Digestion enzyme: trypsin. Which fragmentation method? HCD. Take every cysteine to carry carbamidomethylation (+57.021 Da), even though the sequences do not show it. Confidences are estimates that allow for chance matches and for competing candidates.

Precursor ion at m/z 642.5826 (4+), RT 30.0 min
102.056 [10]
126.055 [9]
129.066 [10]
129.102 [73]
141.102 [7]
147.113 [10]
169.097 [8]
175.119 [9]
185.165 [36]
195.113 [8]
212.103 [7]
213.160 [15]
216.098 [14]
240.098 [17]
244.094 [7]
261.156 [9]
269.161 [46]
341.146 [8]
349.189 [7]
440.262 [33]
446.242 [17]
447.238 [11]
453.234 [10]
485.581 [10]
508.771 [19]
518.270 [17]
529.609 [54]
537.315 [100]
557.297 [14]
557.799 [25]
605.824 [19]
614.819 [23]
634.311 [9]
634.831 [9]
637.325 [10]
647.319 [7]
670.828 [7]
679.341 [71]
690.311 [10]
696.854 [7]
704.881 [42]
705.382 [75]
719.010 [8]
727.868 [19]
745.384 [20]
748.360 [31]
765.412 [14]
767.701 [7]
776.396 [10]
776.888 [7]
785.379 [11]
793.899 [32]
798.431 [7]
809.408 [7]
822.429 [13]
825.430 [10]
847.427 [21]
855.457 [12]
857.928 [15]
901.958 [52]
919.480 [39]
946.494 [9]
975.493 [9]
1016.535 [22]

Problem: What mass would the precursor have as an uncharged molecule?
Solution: Neutral mass: 2566.301 Da; formula: (m/z − 1.00728) × 4.

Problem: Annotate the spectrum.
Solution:
m/z 175.12: y1+ +R
m/z 440.26: y4+ +PAP
m/z 537.32: y5+ +P
m/z 269.16: y5++
m/z 765.41: y7+ +PM
m/z 822.43: y8+ +G
m/z 919.48: y9+ +P
m/z 1016.54: y10+ +P
m/z 508.77: y10++
m/z 557.30: y11++ +P
m/z 605.82: y12++ +P
m/z 129.10: b2++ +KK
m/z 946.49: b9+
m/z 557.80: b11++ +PA
m/z 614.82: b12++ +N
m/z 679.34: b13++ +E
m/z 453.23: b13+++
m/z 727.87: b14++ +P
m/z 485.58: b14+++
m/z 776.40: b15++ +P
m/z 901.96: b18++ +PPG
m/z 670.83: b13-NH3++
m/z 141.10: int(PA-CO)
m/z 169.10: int(PA)
m/z 195.11: int(PP)
m/z 216.10: int(NE-CO)
m/z 244.09: int(NE)
m/z 341.15: int(NEP)
m/z 349.19: int(PPPG)
m/z 446.24: int(PPPPG)
m/z 102.06: immonium E

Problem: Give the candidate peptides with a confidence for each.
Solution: KKPPPPDADPANEPPPPGPMPPAPR
Reliability: near certain, 99%
Close rivals: -

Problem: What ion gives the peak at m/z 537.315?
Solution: The ion at m/z 537.315 is y5+, corresponding to the last 5 residues (PPAPR), charge 1+.

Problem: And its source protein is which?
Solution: OTU domain-containing protein 5 (OTUD5, Q96G74), residues 7 to 31.